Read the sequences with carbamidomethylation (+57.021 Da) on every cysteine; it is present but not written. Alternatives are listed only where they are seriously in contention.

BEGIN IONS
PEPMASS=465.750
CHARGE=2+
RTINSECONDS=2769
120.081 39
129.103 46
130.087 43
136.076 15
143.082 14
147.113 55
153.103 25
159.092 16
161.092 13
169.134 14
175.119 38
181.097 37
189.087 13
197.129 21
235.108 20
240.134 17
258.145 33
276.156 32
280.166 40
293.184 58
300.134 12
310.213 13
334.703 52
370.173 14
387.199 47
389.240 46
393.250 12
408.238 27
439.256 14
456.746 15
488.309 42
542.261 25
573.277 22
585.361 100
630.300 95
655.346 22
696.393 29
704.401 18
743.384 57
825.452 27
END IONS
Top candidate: DFT(-18.01)PVIEK
Conf.: probable, 85%
Other candidates: nothing close
Modifications: dehydration on T3 | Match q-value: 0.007 | Neutral mass: 929.485 Da | Order not fixed by the main ion series: none
Explained peaks:
mz,ion
120.081,immonium F
129.103,y1-H2O
130.087,y1-NH3
147.113,y1
153.103,int T(-18.01)P-CO
169.134,int PV-CO
181.097,int T(-18.01)P
197.129,int PV
235.108,a2
258.145,y2-H2O
276.156,y2
280.166,int T(-18.01)PV
293.184,y5(2+)
310.213,int PVI
334.703,y6(2+)
389.240,y3
393.250,int T(-18.01)PVI
408.238,y7(2+)
439.256,int PVIE
456.746,prec-H2O(2+)
488.309,y4
542.261,b5
585.361,y5
655.346,b6

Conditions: The analysed material came from Moorella thermoacetica ATCC 39073. The sample: strain: ATCC 39073. The proteins were cleaved with trypsin. MS/MS on Orbitrap Fusion Lumos, fragmentation by HCD.